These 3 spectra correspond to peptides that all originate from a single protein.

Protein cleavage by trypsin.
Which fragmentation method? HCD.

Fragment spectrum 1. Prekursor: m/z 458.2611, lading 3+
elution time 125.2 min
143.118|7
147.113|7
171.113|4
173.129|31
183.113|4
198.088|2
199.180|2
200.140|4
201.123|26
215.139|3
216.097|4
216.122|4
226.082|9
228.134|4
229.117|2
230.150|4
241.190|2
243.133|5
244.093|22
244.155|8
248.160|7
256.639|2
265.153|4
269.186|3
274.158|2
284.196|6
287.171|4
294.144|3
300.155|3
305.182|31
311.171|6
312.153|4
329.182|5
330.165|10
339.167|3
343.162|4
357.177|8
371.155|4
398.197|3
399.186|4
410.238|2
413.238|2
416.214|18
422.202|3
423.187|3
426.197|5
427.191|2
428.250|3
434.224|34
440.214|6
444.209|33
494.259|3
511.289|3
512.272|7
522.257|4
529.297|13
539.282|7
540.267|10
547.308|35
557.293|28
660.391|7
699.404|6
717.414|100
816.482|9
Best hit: TVENIVGLIEGTK, probability 99%
Fragment annotation:
y(1)	147.113
y(2)	248.160
y(3)	305.182
y(4)	434.224
y(5)	547.308
y(5)^2	274.158
y(6)	660.391
y(7)	717.414
y(8)	816.482
b(2)	201.123
b(3)	330.165
b(4)	444.209
b(5)	557.293
y(2)-H2O	230.150
y(3)-H2O	287.171
y(4)-H2O	416.214
y(5)-H2O	529.297
y(5)-H2O^2	265.153
y(7)-H2O	699.404
b(2)-H2O	183.113
b(3)-H2O	312.153
b(4)-H2O	426.197
b(5)-H2O	539.282
b(5)-NH3	540.267
a(2)	173.129
int GL-CO	143.118
int GL	171.113
int NI-CO	200.140
int IE-CO	215.139
int EN-CO	216.097
int EN-H2O	226.082
int NI	228.134
int VE	229.117
int IE	243.133
int EN	244.093
int GLI	284.196
int IEG	300.155
int ENI-H2O	339.167
int VEN	343.162
int ENI	357.177
int GLIE	413.238

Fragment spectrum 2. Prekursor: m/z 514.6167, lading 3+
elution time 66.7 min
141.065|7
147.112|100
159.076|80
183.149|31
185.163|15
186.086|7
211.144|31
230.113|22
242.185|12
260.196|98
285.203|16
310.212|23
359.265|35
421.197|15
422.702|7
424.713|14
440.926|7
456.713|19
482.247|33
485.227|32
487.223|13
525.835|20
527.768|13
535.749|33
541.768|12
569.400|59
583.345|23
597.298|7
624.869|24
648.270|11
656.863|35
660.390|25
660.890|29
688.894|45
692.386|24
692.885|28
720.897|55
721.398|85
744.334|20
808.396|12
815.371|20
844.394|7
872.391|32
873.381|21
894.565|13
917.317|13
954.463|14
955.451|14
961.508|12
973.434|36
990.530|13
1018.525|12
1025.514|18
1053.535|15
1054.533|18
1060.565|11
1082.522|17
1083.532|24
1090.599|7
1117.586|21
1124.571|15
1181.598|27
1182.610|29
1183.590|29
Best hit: TGAM[Oxidation]DRPVEPIVIK, probability 99%
Fragment annotation:
y(1)	147.112
y(2)	260.196
y(3)	359.265
y(5)	569.400
y(5)^2	285.203
y(8)	894.565
y(9)^2	525.835
y(10)^2	583.345
y(11)^2	656.863
y(12)^2	692.386
y(13)^2	720.897
b(2)	159.076
b(3)	230.113
b(6)	648.270
b(8)	844.394
b(8)^2	422.702
b(9)	973.434
b(9)^2	487.223
b(10)^2	535.749
y(2)-H2O	242.185
y(11)-CH4SO^2	624.869
y(12)-CH4SO^2	660.390
y(13)-CH4SO^2	688.894
b(2)-H2O	141.065
int PI-CO	183.149
int PI	211.144
int PIV	310.212
y(12)-CH4SO^2 13C	660.890
y(12)^2 13C	692.885
y(13)^2 13C	721.398

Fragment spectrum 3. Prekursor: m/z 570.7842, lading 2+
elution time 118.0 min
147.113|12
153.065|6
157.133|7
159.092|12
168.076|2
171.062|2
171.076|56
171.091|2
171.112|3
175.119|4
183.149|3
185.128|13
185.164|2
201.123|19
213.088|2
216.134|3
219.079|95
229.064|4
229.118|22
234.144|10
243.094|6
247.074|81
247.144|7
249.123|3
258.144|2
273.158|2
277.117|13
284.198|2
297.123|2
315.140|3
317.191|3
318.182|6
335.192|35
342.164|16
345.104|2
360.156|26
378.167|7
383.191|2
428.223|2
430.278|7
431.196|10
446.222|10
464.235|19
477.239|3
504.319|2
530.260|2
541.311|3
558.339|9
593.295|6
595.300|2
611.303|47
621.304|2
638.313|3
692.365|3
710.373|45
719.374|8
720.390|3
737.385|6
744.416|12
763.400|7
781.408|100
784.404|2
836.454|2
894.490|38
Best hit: DMIAVFETSK, probability 99%
Fragment annotation:
y(1)	147.113
y(2)	234.144
y(3)	335.192
y(4)	464.235
y(5)	611.303
y(6)	710.373
y(7)	781.408
y(8)	894.490
b(2)	247.074
b(3)	360.156
b(4)	431.196
b(5)	530.260
y(2)-H2O	216.134
y(4)-H2O	446.222
y(5)-H2O	593.295
y(6)-H2O	692.365
y(7)-H2O	763.400
b(2)-H2O	229.064
a(2)	219.079
int IA-CO	157.133
int AV	171.112
int IA	185.128
int VF	247.144
int FE-CO	249.123
int FE	277.117
int IAV	284.198
int AVF	318.182
int FET	378.167

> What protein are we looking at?
Peptidyl-prolyl cis-trans isomerase (B9G79_17425, A0A1Z3NCP2, Bdellovibrio bacteriovorus).

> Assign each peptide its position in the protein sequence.
DMIAVFETSK (43-52), TVENIVGLIEGTK (67-79), TGAMDRPVEPIVIK (192-205).

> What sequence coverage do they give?
Sequence coverage is 18% (37 of 211 residues).